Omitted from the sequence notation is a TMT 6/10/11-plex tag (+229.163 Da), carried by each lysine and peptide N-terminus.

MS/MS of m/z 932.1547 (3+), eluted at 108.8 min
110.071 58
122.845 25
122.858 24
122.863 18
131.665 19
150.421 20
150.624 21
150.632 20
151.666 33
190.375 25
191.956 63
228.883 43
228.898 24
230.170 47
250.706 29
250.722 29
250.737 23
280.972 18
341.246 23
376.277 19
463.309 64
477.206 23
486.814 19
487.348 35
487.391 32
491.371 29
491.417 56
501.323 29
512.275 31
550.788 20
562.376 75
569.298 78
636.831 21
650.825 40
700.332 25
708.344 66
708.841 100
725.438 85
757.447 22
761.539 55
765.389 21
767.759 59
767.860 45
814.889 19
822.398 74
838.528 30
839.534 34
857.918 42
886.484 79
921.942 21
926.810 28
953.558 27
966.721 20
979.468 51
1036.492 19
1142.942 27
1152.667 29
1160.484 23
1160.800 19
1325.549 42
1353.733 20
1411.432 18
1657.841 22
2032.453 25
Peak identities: 376.28 = y1 +K, 463.31 = y2 +S, 562.38 = y3 +V, 725.44 = y4 +Y, 838.53 = y5 +L, 501.32 = b3 +SAI, 757.45 = b6 +ANA, 886.48 = b7 +E, 512.28 = b8²⁺ +H, 569.30 = b9²⁺ +N, 650.83 = b10²⁺ +Y, 708.34 = b11²⁺ +D, 822.40 = b13²⁺ +LD, 857.92 = b14²⁺ +A, 921.94 = b15²⁺ +Q, 110.07 = imm(H), 230.17 = cleaved tag, 708.84 = b11²⁺ iso1
Proposed sequence: SAIANAEHNYDLDAQNLYVSK - high, 99%
Calculated mass: 2793.4339 Da
Share of listed intensity explained: 42%
Cleavages seen: 15 of 20
From protein: Large ribosomal subunit protein uL22 (rplV, A0AAX0JZN4)
Species: Lacticaseibacillus rhamnosus
Neutral mass: 2793.442 Da
Order not fixed by the main ion series: S1-I3, A4-A6, L12-D13

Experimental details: Organism of origin: Lacticaseibacillus rhamnosus. Vesicles lysed in 8 M urea, reduced with DTT, alkylated with iodoacetamide, trypsin digested, C18 desalted, TMT 6-plex labelled and pooled; nano-LC on PepMap C18 50 cm, 180 min gradient, Orbitrap Exploris 480. The sample: strain: BS-Pro-8 (KCTC 15876BP); material: bacterial vesicles (extracellular vesicles and cell-derived vesicles, pooled); method: TMT 6-plex, nano-LC C18, Orbitrap Exploris 480; tmt channels: extracellular vesicles and cell-derived vesicles. Digest: trypsin. Tandem mass spectra were obtained by HCD.